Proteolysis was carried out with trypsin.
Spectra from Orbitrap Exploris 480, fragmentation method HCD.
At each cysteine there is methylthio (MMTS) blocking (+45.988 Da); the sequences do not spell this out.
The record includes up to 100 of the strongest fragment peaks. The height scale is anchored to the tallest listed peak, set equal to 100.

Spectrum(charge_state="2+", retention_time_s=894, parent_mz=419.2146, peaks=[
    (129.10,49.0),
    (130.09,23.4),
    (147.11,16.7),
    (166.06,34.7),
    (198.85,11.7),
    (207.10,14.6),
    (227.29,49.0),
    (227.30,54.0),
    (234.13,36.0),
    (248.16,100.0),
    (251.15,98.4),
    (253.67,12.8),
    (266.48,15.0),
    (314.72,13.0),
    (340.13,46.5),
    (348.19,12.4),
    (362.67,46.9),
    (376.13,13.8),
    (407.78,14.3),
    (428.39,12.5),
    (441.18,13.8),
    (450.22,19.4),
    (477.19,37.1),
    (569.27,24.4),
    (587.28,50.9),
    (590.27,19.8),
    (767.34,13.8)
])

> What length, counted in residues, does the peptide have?
Number of residues: 7.

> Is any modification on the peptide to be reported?
None.

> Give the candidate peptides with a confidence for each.
1. LHHSDTK	near certain, 99%

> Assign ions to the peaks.
129.10 [y1-H2O], 130.09 [y1-NH3], 147.11 [y1], 248.16 [y2], 251.15 [b2], 340.13 [internal-HSD], 362.67 [y6 2+], 441.18 [internal-HSDT], 450.22 [y4], 477.19 [internal-HHSD], 569.27 [y5-H2O], 587.28 [y5], 590.27 [b5]

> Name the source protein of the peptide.
Protease Do-like 9 (DEGP9, Q9FL12), residues 86 to 92 (not unique: other genes encoding it, 1).